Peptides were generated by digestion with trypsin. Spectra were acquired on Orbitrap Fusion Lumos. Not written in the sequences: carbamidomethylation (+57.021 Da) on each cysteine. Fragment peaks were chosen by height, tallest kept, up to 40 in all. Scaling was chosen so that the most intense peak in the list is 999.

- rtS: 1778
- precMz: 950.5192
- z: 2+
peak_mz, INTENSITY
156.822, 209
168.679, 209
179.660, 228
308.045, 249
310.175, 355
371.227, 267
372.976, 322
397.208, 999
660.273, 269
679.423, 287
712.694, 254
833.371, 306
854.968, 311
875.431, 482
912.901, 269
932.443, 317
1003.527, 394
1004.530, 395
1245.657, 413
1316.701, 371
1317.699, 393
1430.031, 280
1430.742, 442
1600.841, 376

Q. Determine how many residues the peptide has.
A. 17 residues.

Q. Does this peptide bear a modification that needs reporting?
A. No reportable modification.

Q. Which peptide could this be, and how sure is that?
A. VSIGLNALEKNNHISYK, probability 0.99

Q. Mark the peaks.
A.
* 397.208 = y3
* 875.431 = y7
* 1430.742 = y12
* 1245.657 = y10
* 1004.530 = y8 M+1
* 1003.527 = y8
* 1317.699 = y11 M+1
* 1600.841 = y14
* 1316.701 = y11
* 310.175 = y2
* 371.227 = internal-LEK

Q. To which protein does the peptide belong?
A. Allergen V5/Tpx-1 family protein (Fjoh_4541, A5FB75), residues 43 to 59.

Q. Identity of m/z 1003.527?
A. m/z 1003.527 is labelled y8, which refers to the last 8 residues (KNNHISYK), charge 1+.

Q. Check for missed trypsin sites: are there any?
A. The chain stayed uncut after K10, which makes 1.

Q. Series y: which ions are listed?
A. y2, y3, y7, y8, y10, y11, y12 and y14.